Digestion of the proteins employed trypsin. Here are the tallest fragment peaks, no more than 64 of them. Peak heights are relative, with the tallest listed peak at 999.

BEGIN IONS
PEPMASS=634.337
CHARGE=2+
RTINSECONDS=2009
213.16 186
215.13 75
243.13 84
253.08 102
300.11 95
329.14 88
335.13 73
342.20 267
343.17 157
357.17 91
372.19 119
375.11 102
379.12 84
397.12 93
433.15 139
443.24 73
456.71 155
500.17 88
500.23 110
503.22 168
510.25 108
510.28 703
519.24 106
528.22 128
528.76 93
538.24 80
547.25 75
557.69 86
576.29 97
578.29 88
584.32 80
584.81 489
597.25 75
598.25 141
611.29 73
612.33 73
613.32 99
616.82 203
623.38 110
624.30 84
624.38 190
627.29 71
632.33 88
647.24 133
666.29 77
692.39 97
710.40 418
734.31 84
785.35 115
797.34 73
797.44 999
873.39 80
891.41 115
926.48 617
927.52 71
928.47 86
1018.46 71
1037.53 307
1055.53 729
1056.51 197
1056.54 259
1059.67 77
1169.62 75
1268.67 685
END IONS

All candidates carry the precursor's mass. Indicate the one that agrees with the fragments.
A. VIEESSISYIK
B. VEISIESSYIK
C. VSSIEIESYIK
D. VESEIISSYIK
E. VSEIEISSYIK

A; VIEESSISYIK.

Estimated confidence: 99%
Annotation:
213.16: b2
342.20: b3
433.15: int(EESS)
510.28: y4
576.29: y10-17^2+
584.81: y10^2+
623.38: y5
627.29: b6-18
692.39: y6-18
710.40: y6
797.44: y7
926.48: y8
1055.53: y9